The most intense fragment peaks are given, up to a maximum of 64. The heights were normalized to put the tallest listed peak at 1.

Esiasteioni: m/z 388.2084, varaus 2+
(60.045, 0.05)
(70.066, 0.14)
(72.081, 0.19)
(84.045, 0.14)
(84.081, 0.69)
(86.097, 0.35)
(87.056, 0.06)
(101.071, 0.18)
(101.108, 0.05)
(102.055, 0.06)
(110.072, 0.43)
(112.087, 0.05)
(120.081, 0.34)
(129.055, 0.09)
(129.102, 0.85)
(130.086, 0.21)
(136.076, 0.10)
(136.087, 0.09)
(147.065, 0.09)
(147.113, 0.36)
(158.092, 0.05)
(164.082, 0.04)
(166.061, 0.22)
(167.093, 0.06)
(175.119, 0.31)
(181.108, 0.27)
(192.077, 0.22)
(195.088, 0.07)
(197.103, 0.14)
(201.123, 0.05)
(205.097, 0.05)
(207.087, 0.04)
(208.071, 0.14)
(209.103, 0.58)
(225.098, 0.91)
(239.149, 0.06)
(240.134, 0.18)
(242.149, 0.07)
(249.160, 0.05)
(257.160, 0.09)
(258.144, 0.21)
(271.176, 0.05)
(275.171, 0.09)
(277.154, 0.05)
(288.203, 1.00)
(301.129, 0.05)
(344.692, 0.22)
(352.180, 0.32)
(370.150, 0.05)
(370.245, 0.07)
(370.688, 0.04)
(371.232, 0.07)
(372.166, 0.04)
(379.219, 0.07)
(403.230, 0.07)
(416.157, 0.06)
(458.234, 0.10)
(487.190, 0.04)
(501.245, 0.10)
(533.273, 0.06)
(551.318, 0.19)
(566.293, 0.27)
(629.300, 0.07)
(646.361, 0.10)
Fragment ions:
60.045 → immonium S
72.081 → immonium V
84.081 → immonium K-NH3
101.108 → immonium K
110.072 → immonium H
120.081 → immonium F
129.102 → y1-H2O
130.086 → y1-NH3
147.113 → y1
197.103 → a2
207.087 → b2-H2O
225.098 → b2
240.134 → int SVA-H2O
258.144 → int SVA
551.318 → y5
629.300 → b6
Proposed peptides:
1. HSVAFSK (40%)

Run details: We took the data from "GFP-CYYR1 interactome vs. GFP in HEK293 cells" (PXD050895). Sample origin: Homo sapiens. The sample: strain: HEK293; material: cell lysate; extract: GFP-Trap affinity pull-down. Digested with trypsin. Tandem mass spectra were obtained on Q Exactive HF-X by means of HCD fragmentation.